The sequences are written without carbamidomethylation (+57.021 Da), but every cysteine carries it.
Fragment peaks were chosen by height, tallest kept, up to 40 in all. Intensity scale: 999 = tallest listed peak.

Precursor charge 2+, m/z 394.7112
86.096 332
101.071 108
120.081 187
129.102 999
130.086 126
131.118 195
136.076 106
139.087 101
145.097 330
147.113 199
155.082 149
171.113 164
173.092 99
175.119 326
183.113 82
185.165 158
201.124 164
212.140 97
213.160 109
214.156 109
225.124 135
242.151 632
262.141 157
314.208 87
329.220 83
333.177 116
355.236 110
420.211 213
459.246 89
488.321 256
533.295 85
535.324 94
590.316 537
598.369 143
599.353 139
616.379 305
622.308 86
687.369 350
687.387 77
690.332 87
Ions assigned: 147.11 y1; 262.14 y2; 333.18 y3; 420.21 y4; 533.30 y5; 590.32 y6; 687.37 y7; 129.10 y1-H2O; 130.09 y1-NH3; 171.11 a2; 86.10 immonium L/I
Ranking:
1) TPGLSADK	0.99
PTMs: none | Theoretical neutral mass: 787.4076 Da | Bonds covered: 7 of 7 | From protein: Deoxynucleotidyltransferase terminal-interacting protein 2 (Dnttip2, Q8R2M2) | Residues: 495-502 | Species: Mus musculus | Neutral mass: 787.408 Da

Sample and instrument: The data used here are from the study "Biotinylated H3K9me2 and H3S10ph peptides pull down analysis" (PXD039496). organism=Mus musculus. The sample: strain: EGFP-SSC cell line; material: spermatogonial stem cell lysate; treatment: H3S10ph peptide bait; time: 48 h differentiation co-culture; extract: biotin-streptavidin peptide pull-down, on-bead digest. The proteins had been digested by trypsin. Acquisition instrument: Orbitrap Fusion Lumos. These are deconvoluted peaks, so an ion of higher charge, the precursor included, can appear at its 1+ m/z.